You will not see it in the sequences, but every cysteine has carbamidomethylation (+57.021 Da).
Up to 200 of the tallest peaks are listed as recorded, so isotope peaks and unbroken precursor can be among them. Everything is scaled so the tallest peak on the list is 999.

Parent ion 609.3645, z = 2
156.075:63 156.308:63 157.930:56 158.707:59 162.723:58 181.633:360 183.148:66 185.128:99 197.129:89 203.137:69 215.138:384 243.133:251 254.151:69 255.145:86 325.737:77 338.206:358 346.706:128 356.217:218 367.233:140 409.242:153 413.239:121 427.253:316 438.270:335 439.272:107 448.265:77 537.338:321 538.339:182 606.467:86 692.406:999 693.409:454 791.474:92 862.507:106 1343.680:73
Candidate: EILAVPGVIAVH
Confidence in the match: confident
Monoisotopic mass: 1216.7180 Da
Mass error: -2.9 ppm
Taxon: Saccharomyces cerevisiae
Cleavage: one end was not made by the enzyme
Residues whose order the peaks leave open: E1-I2, P6-A10
Ion assignments: [(156.075, "y1"), (255.145, "y2"), (692.406, "y7"), (346.706, "y7++"), (791.474, "y8"), (862.507, "y9"), (243.133, "b2"), (356.217, "b3"), (427.253, "b4"), (338.206, "b3-H2O"), (409.242, "b4-H2O"), (215.138, "a2"), (185.128, "internal LA"), (197.129, "internal VP"), (254.151, "internal VPG"), (367.233, "internal PGVI"), (438.270, "internal PGVIA"), (537.338, "internal PGVIAV"), (439.272, "internal PGVIA isotope"), (538.339, "internal PGVIAV isotope"), (693.409, "y7 isotope")]

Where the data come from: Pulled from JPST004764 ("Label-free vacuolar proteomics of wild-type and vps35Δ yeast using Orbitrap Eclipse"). Species of origin: Saccharomyces cerevisiae. Recorded for this sample: strain: BY4741; material: isolated vacuoles; genotype: wild type; time: stationary phase. Digestion enzyme: trypsin. The peptide ions were fragmented by HCD; the mass spectrometer was Orbitrap Eclipse.